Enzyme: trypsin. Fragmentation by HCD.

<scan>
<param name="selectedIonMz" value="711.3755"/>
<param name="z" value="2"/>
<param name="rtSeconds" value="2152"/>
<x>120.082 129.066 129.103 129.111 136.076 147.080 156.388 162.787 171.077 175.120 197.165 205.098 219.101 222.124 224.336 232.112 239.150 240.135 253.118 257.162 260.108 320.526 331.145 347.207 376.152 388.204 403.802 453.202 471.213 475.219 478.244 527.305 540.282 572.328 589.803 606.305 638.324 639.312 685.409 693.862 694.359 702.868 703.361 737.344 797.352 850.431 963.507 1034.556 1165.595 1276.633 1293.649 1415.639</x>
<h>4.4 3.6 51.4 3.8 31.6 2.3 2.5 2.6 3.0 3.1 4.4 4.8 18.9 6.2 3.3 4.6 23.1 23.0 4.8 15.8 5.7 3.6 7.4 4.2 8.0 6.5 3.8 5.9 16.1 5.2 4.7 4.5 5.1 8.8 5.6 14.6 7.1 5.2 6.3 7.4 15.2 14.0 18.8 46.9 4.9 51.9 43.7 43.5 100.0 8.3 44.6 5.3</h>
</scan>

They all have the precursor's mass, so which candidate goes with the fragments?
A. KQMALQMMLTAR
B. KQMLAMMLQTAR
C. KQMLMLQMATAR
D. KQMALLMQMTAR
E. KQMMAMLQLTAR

Answer: D
Matched b and y ions: 10 for A, 10 for B, 7 for C, 14 for D and 7 for E.

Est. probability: 99%
Fragment annotation:
1165.595  y10
850.431  y7
737.344  y6
1293.649  y11
963.507  y8
1034.556  y9
239.150  b2-H2O
240.135  b2-NH3
257.162  b2
606.305  y5
702.868  parent-NH3++
572.328  b5
1276.633  y11-NH3
331.145  int QMA
638.324  y11-H2O++
388.204  b3
685.409  b6
260.108  int QM
478.244  y4
232.112  int QM-CO
347.207  y3
175.120  y1